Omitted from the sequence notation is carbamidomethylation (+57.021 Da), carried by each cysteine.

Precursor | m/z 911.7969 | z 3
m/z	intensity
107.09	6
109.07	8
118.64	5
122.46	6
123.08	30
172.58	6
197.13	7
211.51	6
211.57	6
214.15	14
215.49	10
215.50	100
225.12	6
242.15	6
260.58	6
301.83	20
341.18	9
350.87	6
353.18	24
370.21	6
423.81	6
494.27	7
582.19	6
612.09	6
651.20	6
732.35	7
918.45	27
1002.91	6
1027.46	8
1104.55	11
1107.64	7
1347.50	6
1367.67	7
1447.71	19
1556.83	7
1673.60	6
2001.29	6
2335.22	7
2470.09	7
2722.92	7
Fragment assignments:
- y8, 918.45
- b3-NH3, 353.18
- y13, 1447.71
- a2, 214.15
- y10, 1104.55
- internal PDK, 341.18
- y6, 732.35
- b5-H2O, 494.27
- b2-NH3, 225.12
- b2, 242.15
- b3, 370.21
Assignment: QIQAAGLTPDKYPVM[Oxidation]SVSVAEEEVR
Conf.: 90%
Formula: C118H193N31O41S
Precursor error: -0.1 ppm
Bond coverage: 6 of 24
Neutral mass: 2732.369 Da

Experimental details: organism=Synechocystis sp. PCC 6803. The study combined ribosome profiling and deep proteomics to identify nested genes in the cyanobacterium Synechocystis sp. PCC 6803. FLAG-tagged proteins, including nested-gene products and their host-gene products, with sfGFP-FLAG as control, were expressed from a rhamnose-inducible plasmid and subjected to anti-FLAG co-immunoprecipitation in triplicate. The digest was prepared with trypsin. Source instrument: Q Exactive HF. Fragment m/z values are singly charged equivalents where a charge could be assigned, and as recorded otherwise.